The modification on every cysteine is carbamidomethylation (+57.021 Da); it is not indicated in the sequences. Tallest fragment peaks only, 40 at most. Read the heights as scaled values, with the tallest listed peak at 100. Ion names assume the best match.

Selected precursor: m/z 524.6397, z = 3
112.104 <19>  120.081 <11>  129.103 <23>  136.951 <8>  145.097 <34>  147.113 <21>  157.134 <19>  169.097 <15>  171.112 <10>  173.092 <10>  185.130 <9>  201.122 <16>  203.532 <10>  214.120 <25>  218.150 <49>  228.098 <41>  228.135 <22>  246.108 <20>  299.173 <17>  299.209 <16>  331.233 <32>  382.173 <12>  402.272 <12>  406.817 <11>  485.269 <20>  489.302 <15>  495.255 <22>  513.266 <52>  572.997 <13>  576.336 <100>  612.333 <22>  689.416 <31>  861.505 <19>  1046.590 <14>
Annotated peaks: 129.103 (a2); 145.097 (int. TA-CO); 147.113 (y1); 171.112 (int. GL); 173.092 (int. TA); 201.122 (y2-NH3); 214.120 (b3); 218.150 (y2); 228.098 (int. SSA-H2O); 228.135 (int. GGL); 246.108 (int. SSA); 299.173 (int. GGLA); 331.233 (y3); 402.272 (y4); 485.269 (a6); 489.302 (y5); 495.255 (b6-H2O); 513.266 (b6); 576.336 (y6); 612.333 (b7); 689.416 (y7); 861.505 (y9)
Putative peptide: VGGLADVVTALSSALAK (confidence 99%)
Precursor error: +2.7 ppm
Explained intensity: 80%
From protein: Glycogen synthase (glgA, S6A4N1)
Protein positions: 16-32
Order not fixed by the main ion series: V1-G3, L4-D6, T9-A10

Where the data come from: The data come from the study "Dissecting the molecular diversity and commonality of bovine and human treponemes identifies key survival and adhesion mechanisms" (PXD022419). Recorded for this sample: organism: Treponema pedis; material: cell pellet. Digestion: trypsin. Which instrument? Q Exactive.